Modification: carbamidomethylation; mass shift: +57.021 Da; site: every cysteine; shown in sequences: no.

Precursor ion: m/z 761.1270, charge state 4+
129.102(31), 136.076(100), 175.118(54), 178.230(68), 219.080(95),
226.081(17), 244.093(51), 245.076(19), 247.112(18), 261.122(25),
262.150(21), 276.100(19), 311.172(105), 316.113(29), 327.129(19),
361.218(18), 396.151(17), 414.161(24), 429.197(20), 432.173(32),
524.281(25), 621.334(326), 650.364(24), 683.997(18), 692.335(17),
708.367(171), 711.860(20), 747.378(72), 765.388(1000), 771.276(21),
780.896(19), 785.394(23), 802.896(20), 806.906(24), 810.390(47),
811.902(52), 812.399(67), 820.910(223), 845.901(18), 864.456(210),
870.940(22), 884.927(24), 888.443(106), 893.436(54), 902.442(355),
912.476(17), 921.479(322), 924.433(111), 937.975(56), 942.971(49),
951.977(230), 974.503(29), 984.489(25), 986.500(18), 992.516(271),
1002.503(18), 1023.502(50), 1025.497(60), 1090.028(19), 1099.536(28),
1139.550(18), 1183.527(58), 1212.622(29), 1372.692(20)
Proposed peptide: ENTSPKANKEILDEAYVM(+15.99)AGVGSPYVSR 99%
Formula: C131H209N35O46S; Calculated monoisotopic mass: 3040.4812 Da; Matched intensity: 84%; Backbone bonds with an ion: 18 of 27; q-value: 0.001; Protein: Receptor tyrosine-protein kinase erbB-2 (ERBB2, P04626); Residues: 757-784; Protein's organism: Homo sapiens; Observed mass: 3040.479 Da; Order not shown by the fragments: E1-N2, T3-S4, P5-E10, L12-E14
Peak assignments:
- 136.076: imm(Y)
- 175.118: y1
- 219.080: int. M(+15.99)A
- 226.081: b2-H2O
- 244.093: b2
- 245.076: int. DE
- 247.112: int. VM(+15.99)
- 261.122: int. PY
- 262.150: y2
- 276.100: int. M(+15.99)AG
- 311.172: y5(2+)
- 316.113: int. DEA
- 327.129: b3-H2O
- 361.218: y3
- 414.161: b4-H2O
- 429.197: int. LDEA
- 432.173: b4
- 524.281: y4
- 621.334: y5
- 683.997: b18(3+)
- 692.335: y13-H2O(2+)
- 708.367: y6
- 711.860: b13-H2O(2+)
- 747.378: y7-H2O
- 765.388: y7
- 785.394: b14(2+)
- 811.902: b15-H2O(2+)
- 812.399: b15-NH3(2+)
- 820.910: b15(2+)
- 864.456: y8
- 893.436: b16-H2O(2+)
- 902.442: b16(2+)
- 921.479: y9
- 942.971: b17-H2O(2+)
- 951.977: b17(2+)
- 974.503: y10-H2O
- 992.516: y10
- 1025.497: b18(2+)
- 1099.536: b10
- 1139.550: y11
- 1212.622: b11

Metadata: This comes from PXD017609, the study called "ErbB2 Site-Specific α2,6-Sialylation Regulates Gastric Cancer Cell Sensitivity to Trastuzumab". Material from Homo sapiens was analysed. Sample details: material: ErbB2 immunoprecipitate, gel band. Enzymatic digestion was performed using trypsin. Instrument: Orbitrap Fusion (fragmentation by HCD).